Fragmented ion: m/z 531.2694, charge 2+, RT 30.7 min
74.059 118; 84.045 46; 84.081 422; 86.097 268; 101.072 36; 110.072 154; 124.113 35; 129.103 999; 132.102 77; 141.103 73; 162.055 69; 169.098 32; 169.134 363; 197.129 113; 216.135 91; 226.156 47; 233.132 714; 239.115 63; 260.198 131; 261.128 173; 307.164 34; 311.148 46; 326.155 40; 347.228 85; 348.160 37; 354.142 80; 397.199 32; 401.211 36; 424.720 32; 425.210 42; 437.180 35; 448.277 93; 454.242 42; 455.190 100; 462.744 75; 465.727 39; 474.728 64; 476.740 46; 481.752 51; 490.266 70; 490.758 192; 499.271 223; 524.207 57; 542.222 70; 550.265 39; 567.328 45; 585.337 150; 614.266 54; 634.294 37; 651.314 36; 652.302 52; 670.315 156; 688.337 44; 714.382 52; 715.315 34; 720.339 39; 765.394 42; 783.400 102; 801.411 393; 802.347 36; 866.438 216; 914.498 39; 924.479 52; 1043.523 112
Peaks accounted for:
- y_1 +L, 132.102
- y_2 +K, 260.198
- y_3 +S, 347.228
- y_4 +T, 448.277
- y_5 +H, 585.337
- y_6 +E, 714.382
- y_7 +S, 801.411
- y_7²⁺, 401.211
- y_8 +L, 914.498
- b_2 +M(+15.99)L, 261.128
- b_3 +S, 348.160
- b_5 +EH, 614.266
- b_6 +T, 715.315
- b_7 +S, 802.347
- b_8²⁺ +K, 465.727
- y_5-H2O, 567.328
- y_7-H2O, 783.400
- b_2-CH4SO, 197.129
- b_5-CH4SO, 550.265
- b_6-CH4SO, 651.314
- b_8-CH4SO, 866.438
- a_2, 233.132
- p-CH4SO²⁺, 499.271
- int(SEH), 354.142
- int(HTSK), 454.242
- int(SEHT), 455.190
- imm. T, 74.059
- imm. E-H2O, 84.045
- imm. K-NH3, 84.081
- imm. L/I, 86.097
- imm. H, 110.072
Proposed peptide: M(+15.99)LSEHTSKL (prob. 99%)
Mods: oxidation on M1
Elemental formula: C44H76N12O16S
Calculated mass: 1060.5223 Da
Mass error: +1.8 ppm
Intensity explained: 56%
Backbone bonds with an ion: 8 of 8
Source protein: Midasin (MDN1, Q9NU22)
Location: 583-591
Taxon: Homo sapiens
Precursor neutral mass: 1060.524 Da

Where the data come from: This one is from Homo sapiens. Sample details: extract: MHC class I immunoprecipitated peptides. Enzyme field: none; sample not digested. The peptides were measured on orbitrap.